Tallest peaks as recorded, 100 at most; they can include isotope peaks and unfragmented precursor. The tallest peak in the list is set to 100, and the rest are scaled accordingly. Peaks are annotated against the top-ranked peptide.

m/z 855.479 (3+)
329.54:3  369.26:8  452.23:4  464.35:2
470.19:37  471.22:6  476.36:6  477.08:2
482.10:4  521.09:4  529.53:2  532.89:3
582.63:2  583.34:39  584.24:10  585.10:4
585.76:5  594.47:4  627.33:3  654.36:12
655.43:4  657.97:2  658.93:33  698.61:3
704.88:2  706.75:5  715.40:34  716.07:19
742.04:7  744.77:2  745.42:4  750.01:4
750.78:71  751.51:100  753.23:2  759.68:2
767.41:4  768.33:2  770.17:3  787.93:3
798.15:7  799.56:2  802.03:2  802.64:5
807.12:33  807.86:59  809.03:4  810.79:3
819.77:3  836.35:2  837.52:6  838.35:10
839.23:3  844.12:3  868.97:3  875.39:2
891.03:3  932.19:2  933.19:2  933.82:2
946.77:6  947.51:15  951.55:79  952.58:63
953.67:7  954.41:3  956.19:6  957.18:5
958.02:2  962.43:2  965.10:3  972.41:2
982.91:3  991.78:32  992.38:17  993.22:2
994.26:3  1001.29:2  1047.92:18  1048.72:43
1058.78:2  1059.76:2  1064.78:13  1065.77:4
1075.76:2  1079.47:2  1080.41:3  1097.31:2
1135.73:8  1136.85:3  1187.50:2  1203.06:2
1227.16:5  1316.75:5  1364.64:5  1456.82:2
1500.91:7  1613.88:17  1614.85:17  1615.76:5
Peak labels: 452.23 = y4-H2O | 470.19 = y4 | 471.22 = y4 13C | 532.89 = y10++ | 583.34 = y5 | 584.24 = y5 13C | 654.36 = y6 | 655.43 = y6 13C | 658.93 = b9++ | 715.40 = b10++ | 750.78 = b11++ | 767.41 = y7 | 768.33 = y7 13C | 807.86 = b12++ | 837.52 = y8-NH3 | 947.51 = b15-H2O++ or b15-NH3++ | 951.55 = y9 | 956.19 = b15++ | 991.78 = b16++ | 1047.92 = b17++ | 1064.78 = y10 | 1065.77 = y10 13C | 1135.73 = y11 | 1136.85 = y11 13C | 1316.75 = b9 | 1500.91 = b11 | 1613.88 = b12 | 1614.85 = b12 13C
Putative peptide: [+229.1629]-IWEADLTEELALPSIALPTPR (99%)
Modifications: a TMT 6/10/11-plex tag on the N-terminus
Molecular formula: C115[13C]4H191N26[15N]O35
Calculated mass: 2563.4100 Da
Backbone bonds with an ion: 8 of 20
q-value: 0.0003
From protein: Cancer susceptibility candidate protein 1 (PAPYR_5286, A0ABQ8UM48)
Order taken from the database: I1-E9, P13-S14, P18-R21

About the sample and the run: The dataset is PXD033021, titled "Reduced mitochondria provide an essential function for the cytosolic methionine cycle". The analysed material came from Paratrimastix pyriformis. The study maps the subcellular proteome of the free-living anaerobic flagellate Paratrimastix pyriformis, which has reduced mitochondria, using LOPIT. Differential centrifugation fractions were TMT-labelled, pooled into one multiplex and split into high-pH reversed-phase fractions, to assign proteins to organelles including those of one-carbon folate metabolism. The sample: material: cells; tmt channels: differential centrifugation subcellular fractions (LOPIT). Proteins were cut into peptides with trypsin. The measurements used Orbitrap Fusion as the mass spectrometer and CID for fragmentation. The fragment scans are low resolution (about ±0.5 m/z).